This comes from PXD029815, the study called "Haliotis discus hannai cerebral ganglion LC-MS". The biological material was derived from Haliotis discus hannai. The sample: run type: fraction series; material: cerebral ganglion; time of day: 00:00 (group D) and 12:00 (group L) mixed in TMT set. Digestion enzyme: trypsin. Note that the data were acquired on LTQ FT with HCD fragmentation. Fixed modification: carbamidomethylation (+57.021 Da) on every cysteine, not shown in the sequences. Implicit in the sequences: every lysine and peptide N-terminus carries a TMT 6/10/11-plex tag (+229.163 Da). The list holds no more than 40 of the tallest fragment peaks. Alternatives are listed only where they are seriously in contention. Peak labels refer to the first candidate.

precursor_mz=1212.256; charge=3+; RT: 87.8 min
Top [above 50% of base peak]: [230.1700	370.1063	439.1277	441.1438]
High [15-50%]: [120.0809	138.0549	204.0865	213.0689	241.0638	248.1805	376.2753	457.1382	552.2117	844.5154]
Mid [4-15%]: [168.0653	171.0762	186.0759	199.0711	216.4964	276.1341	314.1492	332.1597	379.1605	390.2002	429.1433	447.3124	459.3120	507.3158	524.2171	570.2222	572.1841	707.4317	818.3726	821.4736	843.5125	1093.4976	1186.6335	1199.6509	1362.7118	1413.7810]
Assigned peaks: 120.0809 = imm(F); 230.1700 = whole tag; 376.2753 = y1; 390.2002 = b1; 507.3158 = y2; 707.4317 = y4; 821.4736 = y5; 1186.6335 = y8
Peptide: CPEALFQPSFLGM(ox)ESAGIHETTYNSIMK picked at isotope +2 - very low; CPEALFQ(deam)PSFLGM(ox)ESAGIHETTYNSIMK picked at isotope +1 - very low; CP(ox)EALFQPSFLGMESAGIHETTYNSIMK picked at isotope +2 - very low; CPEALFQP(ox)SFLGMESAGIHETTYNSIMK picked at isotope +2 - very low